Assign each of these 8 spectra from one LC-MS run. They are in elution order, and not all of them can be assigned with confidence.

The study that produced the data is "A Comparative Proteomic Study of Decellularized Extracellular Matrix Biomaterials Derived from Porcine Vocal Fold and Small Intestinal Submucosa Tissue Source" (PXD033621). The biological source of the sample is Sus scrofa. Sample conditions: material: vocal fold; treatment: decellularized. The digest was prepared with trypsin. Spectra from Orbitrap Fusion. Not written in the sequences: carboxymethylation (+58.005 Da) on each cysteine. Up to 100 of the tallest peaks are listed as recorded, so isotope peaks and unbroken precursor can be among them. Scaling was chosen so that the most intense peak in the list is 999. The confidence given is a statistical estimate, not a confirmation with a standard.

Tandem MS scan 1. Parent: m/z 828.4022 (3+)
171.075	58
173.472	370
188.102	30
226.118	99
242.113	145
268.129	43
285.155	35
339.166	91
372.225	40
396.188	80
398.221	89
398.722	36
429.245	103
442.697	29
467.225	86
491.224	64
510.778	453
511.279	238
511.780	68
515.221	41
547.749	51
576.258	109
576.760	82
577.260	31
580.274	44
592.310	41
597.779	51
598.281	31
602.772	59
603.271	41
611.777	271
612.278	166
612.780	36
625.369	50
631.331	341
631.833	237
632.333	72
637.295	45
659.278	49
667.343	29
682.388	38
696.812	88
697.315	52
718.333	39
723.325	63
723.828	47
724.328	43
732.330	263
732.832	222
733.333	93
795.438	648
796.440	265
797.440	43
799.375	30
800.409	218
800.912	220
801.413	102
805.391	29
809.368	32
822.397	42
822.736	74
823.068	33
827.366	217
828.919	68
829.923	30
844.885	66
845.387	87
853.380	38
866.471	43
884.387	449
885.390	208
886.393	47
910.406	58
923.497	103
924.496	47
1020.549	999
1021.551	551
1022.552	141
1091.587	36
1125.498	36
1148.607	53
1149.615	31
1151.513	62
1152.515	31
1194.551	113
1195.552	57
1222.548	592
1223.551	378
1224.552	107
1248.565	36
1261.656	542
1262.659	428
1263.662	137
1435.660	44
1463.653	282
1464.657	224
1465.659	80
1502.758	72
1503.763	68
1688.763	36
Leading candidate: unknown

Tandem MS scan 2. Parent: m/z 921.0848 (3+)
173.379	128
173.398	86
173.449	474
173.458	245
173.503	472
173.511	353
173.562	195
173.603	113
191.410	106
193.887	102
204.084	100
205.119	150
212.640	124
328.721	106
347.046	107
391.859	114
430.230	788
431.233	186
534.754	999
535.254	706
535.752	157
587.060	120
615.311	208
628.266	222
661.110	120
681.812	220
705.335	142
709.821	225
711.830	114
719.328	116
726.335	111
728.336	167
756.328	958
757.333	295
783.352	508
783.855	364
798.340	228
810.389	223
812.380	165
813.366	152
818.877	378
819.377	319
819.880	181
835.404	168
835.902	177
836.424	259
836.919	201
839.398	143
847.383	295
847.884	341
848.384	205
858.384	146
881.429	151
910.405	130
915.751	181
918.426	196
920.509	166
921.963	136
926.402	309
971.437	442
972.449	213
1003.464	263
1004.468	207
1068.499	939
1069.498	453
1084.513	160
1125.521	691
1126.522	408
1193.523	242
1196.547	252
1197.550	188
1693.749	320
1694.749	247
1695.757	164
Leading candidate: not identified

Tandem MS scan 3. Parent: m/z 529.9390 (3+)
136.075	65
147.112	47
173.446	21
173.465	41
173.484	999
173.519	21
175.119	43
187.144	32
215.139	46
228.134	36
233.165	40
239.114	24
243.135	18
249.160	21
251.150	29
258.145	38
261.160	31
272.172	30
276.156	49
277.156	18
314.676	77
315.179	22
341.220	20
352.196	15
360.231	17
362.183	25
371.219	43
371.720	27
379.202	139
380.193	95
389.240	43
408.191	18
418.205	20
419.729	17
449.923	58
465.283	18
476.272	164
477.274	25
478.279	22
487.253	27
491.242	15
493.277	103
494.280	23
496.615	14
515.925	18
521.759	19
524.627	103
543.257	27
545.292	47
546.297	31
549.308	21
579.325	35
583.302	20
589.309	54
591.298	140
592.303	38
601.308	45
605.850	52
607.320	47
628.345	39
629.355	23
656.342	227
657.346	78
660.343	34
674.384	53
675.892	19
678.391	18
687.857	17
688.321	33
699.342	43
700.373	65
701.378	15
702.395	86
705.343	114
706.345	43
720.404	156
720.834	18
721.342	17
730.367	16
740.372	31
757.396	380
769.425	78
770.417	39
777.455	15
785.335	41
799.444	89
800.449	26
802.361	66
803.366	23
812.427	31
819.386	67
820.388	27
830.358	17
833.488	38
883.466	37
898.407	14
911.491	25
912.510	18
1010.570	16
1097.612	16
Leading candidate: none found

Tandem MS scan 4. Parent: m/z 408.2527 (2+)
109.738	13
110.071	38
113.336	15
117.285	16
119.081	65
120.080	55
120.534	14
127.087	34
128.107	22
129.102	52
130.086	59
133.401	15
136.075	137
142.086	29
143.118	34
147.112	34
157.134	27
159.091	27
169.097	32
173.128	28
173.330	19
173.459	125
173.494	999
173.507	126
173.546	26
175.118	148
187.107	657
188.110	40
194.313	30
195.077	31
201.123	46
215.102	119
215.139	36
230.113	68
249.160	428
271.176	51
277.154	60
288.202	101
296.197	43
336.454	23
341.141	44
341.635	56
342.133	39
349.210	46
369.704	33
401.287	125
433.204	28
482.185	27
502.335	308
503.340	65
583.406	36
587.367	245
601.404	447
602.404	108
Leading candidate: DVVTLIR (prob. 45%); else DVVTLLR (prob. 45%)
Ion assignments for the first candidate: 175.118 y1, 187.107 a2, 188.110 a2 isotope, 215.102 b2, 271.176 y2-NH3, 288.202 y2, 401.287 y3, 502.335 y4, 503.340 y4 isotope, 601.404 y5, 602.404 y5 isotope

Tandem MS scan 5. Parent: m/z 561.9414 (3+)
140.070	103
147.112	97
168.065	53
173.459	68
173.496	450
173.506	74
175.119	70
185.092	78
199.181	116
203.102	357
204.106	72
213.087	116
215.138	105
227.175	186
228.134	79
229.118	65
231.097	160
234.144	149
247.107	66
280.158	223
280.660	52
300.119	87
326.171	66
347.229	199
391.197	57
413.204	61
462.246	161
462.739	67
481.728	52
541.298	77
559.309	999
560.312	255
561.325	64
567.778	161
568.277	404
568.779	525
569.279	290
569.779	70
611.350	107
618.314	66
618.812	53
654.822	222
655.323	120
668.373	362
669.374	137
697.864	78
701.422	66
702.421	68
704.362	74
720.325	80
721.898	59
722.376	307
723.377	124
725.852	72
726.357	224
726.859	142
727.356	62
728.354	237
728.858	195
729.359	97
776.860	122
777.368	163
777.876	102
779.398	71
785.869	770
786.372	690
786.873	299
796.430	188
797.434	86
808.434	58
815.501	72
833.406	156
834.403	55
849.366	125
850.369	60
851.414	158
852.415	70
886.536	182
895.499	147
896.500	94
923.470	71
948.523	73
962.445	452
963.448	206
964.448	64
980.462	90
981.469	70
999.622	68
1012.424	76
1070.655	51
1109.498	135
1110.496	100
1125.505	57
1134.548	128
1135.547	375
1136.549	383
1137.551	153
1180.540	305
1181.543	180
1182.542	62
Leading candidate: no confident match

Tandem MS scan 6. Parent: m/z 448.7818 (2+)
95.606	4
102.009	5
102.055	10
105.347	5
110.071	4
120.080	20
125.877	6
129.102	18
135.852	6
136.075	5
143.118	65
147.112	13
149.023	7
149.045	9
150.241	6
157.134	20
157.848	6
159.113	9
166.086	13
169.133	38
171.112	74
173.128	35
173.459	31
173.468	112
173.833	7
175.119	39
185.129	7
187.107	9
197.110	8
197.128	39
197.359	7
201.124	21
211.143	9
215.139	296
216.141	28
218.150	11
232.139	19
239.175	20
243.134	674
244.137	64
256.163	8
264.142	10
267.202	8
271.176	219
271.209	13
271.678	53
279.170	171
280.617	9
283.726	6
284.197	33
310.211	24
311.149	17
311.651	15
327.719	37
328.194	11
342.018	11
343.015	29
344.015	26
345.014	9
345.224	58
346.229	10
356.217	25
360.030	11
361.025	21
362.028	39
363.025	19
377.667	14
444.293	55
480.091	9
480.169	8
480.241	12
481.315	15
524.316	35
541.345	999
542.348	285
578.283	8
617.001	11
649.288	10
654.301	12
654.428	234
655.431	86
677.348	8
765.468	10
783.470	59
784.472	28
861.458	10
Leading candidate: IEIPVIGR (prob. 90%)
Elemental formula: C41H73N11O11; Intensity explained: 78%
Ion assignments: 102.055 Imm-E, 143.118 internal-IG-CO, 169.133 internal-PV-CO, 171.112 internal-IG, 175.119 y1, 197.128 internal-PV, 211.143 internal-IP, 215.139 a2, 216.141 a2 isotope, 232.139 y2, 243.134 b2, 244.137 b2 isotope, 271.176 y5++, 271.678 y5++ isotope, 310.211 internal-IPV, 327.719 y6++, 328.194 y3-NH3, 345.224 y3, 346.229 y3 isotope, 356.217 b3, 444.293 y4, 524.316 y5-NH3, 541.345 y5, 542.348 y5 isotope, 654.428 y6, 655.431 y6 isotope, 765.468 y7-H2O, 783.470 y7, 784.472 y7 isotope

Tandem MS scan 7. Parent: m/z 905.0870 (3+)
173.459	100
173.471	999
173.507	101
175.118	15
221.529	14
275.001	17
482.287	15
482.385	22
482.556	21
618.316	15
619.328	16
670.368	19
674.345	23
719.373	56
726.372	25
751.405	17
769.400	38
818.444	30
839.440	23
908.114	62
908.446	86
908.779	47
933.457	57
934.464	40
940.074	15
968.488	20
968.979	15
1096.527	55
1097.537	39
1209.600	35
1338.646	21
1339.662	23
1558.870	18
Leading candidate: no peptide assigned

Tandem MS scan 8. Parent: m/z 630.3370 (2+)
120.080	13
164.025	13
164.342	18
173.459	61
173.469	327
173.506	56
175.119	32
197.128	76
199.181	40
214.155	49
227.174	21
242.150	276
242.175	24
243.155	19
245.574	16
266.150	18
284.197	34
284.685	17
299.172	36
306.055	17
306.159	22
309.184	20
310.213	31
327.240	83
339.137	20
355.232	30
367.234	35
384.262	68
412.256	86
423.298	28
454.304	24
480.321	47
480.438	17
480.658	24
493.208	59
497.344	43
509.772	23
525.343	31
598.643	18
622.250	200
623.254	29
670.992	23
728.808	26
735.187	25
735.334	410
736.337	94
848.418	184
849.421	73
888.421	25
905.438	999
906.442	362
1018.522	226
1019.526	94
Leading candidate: no reliable match